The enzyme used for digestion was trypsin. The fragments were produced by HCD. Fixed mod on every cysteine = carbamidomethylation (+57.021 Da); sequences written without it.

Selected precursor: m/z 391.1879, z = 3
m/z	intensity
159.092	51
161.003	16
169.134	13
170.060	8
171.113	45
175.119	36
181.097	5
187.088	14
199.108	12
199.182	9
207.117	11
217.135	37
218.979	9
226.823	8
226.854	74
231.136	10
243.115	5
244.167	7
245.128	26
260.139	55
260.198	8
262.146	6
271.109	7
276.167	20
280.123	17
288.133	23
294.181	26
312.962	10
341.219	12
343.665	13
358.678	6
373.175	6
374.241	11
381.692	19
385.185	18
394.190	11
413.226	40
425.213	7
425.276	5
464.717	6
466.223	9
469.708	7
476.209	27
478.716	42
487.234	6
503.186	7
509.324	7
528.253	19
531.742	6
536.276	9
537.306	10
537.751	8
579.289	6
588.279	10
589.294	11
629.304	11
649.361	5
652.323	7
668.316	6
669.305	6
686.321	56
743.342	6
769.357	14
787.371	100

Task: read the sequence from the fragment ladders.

Precursor at m/z 391.1879 and 3+, hence neutral mass 1170.542 Da.

y fragments, read from the C-terminus, starting with one water and one proton (19.018):
y1 175.119: +156.101 = R
y2 276.167: +101.048 = T
y3 413.226: +137.059 = H
y4 528.253: +115.027 = D
y5 629.304: +101.051 = T
y6 686.321: +57.017 = G
y7 787.371: +101.050 = T
Difference between MH+ and the last y ion: 384.18 = unidentified residues

Take a proton (1.007) as the start and read the b series from the N-terminus:
b2 199.108: +198.101 = a gap that may be P + T (this step gives no order)
b3 385.185: +186.077 = W

These steps get as far as [198.101]WTGTDHTR, leaving the gaps open.

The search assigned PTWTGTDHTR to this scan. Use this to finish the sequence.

PT weighs 198.100, for the gap of 198.101.
Total: 1170.542 Da calculated, 1170.542 Da from the precursor.

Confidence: 99%
Fragment assignments:
787.371 → y7
686.321 → y6
260.139 → internal TW-CO
159.092 → immonium W
171.113 → a2
478.716 → y8-NH3^2+
413.226 → y3
175.119 → y1
288.133 → internal TW
276.167 → y2
528.253 → y4
385.185 → b3
769.357 → y7-H2O
343.665 → y6^2+
199.108 → b2
394.190 → y7^2+
629.304 → y5
207.117 → y3^2+
537.751 → y9^2+
487.234 → y8^2+
668.316 → y6-H2O
181.097 → b2-H2O